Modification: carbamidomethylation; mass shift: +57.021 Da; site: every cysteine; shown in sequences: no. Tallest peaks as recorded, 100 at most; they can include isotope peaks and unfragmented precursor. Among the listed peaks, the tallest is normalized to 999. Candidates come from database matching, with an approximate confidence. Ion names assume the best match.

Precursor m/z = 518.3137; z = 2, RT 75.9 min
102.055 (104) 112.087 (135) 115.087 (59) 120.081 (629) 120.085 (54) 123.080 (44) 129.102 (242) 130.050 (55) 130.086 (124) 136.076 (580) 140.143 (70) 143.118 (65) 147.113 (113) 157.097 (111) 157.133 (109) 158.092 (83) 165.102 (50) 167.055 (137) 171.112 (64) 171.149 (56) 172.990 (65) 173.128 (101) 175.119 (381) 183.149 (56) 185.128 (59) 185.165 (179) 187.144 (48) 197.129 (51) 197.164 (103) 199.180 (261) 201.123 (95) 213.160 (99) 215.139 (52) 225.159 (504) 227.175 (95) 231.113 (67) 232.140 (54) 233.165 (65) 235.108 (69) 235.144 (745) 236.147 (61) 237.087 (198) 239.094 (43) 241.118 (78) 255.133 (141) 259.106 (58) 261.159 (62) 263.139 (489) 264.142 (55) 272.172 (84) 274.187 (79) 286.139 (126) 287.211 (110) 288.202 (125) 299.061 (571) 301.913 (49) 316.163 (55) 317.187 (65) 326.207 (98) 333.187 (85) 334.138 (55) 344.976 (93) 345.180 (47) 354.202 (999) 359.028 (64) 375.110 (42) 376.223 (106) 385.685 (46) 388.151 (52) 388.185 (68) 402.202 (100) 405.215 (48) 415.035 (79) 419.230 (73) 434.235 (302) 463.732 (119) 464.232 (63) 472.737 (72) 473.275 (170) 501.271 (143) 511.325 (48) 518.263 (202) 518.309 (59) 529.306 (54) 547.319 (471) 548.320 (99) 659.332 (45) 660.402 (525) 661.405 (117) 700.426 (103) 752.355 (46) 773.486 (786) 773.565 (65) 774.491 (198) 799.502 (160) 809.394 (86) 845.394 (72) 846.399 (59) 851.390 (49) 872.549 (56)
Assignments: {"175.119": "y1+ +R", "232.140": "y2+ +G", "333.187": "y3+ +T", "434.235": "y4+ +T", "547.319": "y5+ +L", "660.402": "y6+ +L", "773.486": "y7+ +I", "872.549": "y8+ +V", "263.139": "b2+ +YV", "376.223": "b3+ +I", "158.092": "y1-NH3+", "316.163": "y3-NH3+", "529.306": "y5-H2O+", "235.144": "a2+", "518.309": "parent++", "112.087": "imm R-NH3", "136.076": "imm Y", "236.147": "a2+ iso1", "264.142": "b2+ iso1", "548.320": "y5+ iso1", "661.405": "y6+ iso1", "774.491": "y7+ iso1"}
Interpretation: YVILLTTGR (very strong, 99%)
Modifications: none | Intensity explained: 37% | Protein match: Collagen alpha-3(VI) chain (COL6A3, A0A2B4RUX8) | Residues: 637-645 | Precursor neutral mass: 1034.613 Da | Stretches of unproven order: none

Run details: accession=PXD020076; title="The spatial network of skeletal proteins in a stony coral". This sample is of Stylophora pistillata origin. Bleached skeletal powder cross-linked with BS3 (5 or 10 mM), decalcified in 0.5 M EDTA into soluble and insoluble fractions, SDS-PAGE stacked, in-gel trypsin digestion; C18 reversed-phase LC-MS/MS on Q Exactive HF, cross-link search. Conditions of this sample: material: skeleton (cleaned skeletal powder); treatment: BS3 cross-linking; extract: EDTA-insoluble skeletal organic matrix. Enzyme: trypsin. The instrument was Q Exactive HF.